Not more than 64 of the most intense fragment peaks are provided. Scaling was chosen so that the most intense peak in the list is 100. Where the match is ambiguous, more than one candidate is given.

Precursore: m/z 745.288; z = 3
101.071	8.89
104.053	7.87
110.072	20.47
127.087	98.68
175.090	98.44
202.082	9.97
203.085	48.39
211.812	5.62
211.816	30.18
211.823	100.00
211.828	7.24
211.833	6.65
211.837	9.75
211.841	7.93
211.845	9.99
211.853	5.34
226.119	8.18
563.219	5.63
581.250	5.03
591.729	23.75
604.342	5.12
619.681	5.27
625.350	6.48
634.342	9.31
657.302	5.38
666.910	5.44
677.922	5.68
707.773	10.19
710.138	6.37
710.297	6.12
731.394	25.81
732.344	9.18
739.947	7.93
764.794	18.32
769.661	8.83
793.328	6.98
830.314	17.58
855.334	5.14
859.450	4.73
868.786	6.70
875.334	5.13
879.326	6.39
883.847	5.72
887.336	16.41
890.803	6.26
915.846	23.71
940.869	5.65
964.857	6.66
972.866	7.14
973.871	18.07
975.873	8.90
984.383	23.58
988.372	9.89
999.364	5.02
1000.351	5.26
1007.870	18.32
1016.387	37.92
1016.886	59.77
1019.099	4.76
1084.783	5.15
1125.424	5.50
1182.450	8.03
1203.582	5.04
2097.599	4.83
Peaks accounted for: 175.09 is a2, 1016.89 is y18^2+ M+1, 203.09 is b2, 1016.39 is y18^2+, 591.73 is y10^2+, 915.85 is y16^2+, 984.38 is y18-CH4SO^2+, 110.07 is imm H, 764.79 is y13^2+, 1007.87 is y18-NH3^2+, 830.31 is y14^2+, 887.34 is y15^2+, 707.77 is y12^2+, 988.37 is y8, 1182.45 is y10, 104.05 is imm M, 972.87 is y17^2+, 793.33 is y7-CH4SO, 710.30 is y6, 883.85 is y16-CH4SO^2+, 677.92 is y18^3+, 940.87 is y17-CH4SO^2+, 563.22 is y9^2+, 1125.42 is y9, 855.33 is y15-CH4SO^2+, 581.25 is y5
Sequence: AMSNGNMNTMGHMM[+15.9949]EMMGSR [toss-up]; else AMSNGNMNTMGHM[+15.9949]MEMMGSR [toss-up]
Positional isomers that this scan does not fully resolve.
Source protein: Cyclic AMP-responsive element-binding protein 5 (CREB5, Q02930)
Organism: Homo sapiens
Precursor neutral mass: 2232.842 Da

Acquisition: The sample is from Homo sapiens. Ions fragmented via HCD.